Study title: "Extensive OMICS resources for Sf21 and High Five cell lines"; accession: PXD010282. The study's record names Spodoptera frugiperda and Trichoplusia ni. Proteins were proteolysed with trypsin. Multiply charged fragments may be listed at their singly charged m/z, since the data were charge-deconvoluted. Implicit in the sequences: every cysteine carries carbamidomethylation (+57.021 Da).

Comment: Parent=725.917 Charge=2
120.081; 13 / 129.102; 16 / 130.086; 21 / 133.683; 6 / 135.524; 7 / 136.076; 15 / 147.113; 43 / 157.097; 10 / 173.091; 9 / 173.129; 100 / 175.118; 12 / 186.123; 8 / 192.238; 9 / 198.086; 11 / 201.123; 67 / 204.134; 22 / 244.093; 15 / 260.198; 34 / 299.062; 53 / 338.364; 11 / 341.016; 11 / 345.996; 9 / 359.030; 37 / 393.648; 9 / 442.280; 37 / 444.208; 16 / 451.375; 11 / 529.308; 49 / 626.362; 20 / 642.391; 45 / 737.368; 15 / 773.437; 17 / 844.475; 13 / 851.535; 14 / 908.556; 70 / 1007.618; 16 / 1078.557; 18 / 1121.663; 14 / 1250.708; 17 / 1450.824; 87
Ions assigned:
* 147.11 = y1
* 260.20 = y2
* 851.54 = y7
* 908.56 = y8
* 1007.62 = y9
* 1121.66 = y10
* 1250.71 = y11
* 201.12 = b2
* 444.21 = b4
* 1078.56 = b10
* 129.10 = y1-H2O
* 130.09 = y1-NH3
* 173.13 = a2
* 1450.82 = prec
* 157.10 = internal-VG
* 244.09 = internal-EN
Candidates, best first:
1) TVENVGHIVELLK, probability 99%
Mods: none
Formula: C65H111N17O20
Share of listed intensity explained: 55%
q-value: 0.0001